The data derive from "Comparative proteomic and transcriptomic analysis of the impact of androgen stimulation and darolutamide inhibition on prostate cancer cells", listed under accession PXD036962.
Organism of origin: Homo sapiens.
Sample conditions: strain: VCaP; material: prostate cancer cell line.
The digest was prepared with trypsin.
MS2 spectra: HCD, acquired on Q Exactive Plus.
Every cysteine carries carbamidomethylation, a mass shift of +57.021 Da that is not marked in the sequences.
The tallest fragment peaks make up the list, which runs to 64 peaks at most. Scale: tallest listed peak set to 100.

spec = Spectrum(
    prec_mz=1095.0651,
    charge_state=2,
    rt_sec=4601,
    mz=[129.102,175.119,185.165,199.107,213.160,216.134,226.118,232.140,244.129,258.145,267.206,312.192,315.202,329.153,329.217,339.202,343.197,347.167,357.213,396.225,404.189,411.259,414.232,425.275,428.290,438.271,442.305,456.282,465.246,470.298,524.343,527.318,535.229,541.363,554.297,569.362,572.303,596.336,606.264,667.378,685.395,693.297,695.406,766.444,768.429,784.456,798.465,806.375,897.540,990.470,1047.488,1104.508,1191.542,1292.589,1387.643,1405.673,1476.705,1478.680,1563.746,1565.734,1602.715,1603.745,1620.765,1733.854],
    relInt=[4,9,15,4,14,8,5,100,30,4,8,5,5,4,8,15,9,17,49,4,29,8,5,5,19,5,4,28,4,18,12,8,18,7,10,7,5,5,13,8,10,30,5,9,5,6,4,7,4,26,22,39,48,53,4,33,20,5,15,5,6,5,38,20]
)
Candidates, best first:
- LVSGVLGSALTSGGPSLSAMGN[+0.9840]GR, almost certain
Modified residues: deamidation on N22; Formula: C91H157N27O33S; Precursor mass error: -0.1 ppm; Intensity explained: 81%; Species: Homo sapiens; Neutral mass: 2188.116 Da
Peaks accounted for: y1 at 175.119, y2 at 232.140, y3 at 347.167, y4 at 404.189, y5 at 535.229, y6 at 606.264, y7 at 693.297, y8 at 806.375, y10 at 990.470, y11 at 1047.488, y12 at 1104.508, y13 at 1191.542, y14 at 1292.589, y15 at 1405.673, y16 at 1476.705, y17 at 1563.746, y18 at 1620.765, y19 at 1733.854, b2 at 213.160, b4 at 357.213, b5 at 456.282, b6 at 569.362, b9 at 784.456, b10 at 897.540, y18-NH3 at 1603.745, b4-H2O at 339.202, b5-H2O at 438.271, b8-H2O at 695.406, b9-H2O at 766.444, a2 at 185.165, a4 at 329.217, a5 at 428.290, internal-VSG-H2O at 226.118, internal-VSG at 244.129, internal-LGS at 258.145, internal-VSGV at 343.197